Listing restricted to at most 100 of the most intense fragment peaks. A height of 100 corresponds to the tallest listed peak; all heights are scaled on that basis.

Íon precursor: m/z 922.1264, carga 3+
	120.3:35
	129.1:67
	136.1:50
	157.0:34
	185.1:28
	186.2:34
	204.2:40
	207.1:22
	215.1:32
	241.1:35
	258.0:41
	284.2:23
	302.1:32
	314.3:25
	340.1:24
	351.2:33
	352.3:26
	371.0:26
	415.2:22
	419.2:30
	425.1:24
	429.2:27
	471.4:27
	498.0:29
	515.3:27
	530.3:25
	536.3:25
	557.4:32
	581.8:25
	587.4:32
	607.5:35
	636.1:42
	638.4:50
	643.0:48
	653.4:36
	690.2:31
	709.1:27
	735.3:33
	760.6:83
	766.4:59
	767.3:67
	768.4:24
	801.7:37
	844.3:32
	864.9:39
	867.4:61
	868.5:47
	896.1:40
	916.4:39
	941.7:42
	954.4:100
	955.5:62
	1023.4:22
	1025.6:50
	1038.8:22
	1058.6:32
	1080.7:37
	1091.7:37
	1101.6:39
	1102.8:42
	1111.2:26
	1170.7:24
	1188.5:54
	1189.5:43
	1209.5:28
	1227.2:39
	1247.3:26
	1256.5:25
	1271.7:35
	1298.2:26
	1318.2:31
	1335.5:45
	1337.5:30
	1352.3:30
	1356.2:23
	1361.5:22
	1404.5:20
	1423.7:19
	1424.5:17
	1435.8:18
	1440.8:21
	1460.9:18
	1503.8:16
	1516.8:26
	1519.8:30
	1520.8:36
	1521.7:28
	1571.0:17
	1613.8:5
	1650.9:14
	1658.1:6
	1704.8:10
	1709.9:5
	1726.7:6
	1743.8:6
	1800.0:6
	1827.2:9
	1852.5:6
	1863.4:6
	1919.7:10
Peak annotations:
204.2	y2 +GK
351.2	y3 +F
638.4	y6 +SSL
766.4	y8 +GA
867.4	y9 +T
954.4	y10 +S
1101.6	y11 +F
1188.5	y12 +S
1519.8	y15 +PSF
760.6	y15++
1704.8	y18 +GGA
215.1	b2 +VD
302.1	b3 +S
690.2	b7
129.1	y1-H2O
955.5	y10 isotope
1189.5	y12 isotope
Best hit: VDSSTLSLIGSGGAPSFSFSTGASSLFGK (near certain, 99%)
Modified residues: none | Error: -1.1 ppm | Matched intensity: 27% | Bond coverage: 13 of 28 | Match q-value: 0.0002 | Source protein: Nuclear pore complex protein Nup50 (nup50.S, Q6DCU3) | Organism: Xenopus laevis | Measured neutral mass: 2763.357 Da

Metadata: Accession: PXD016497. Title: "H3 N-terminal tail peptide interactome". Sample source (organism): Xenopus laevis. Conditions of this sample: material: egg extract; extract: biotinylated H3.3 N-terminal tail peptide pull-down, streptavidin beads. The peptides result from digestion with trypsin. How were the spectra acquired? On Orbitrap Fusion, using HCD. Fragment m/z values are accurate only to about 0.5.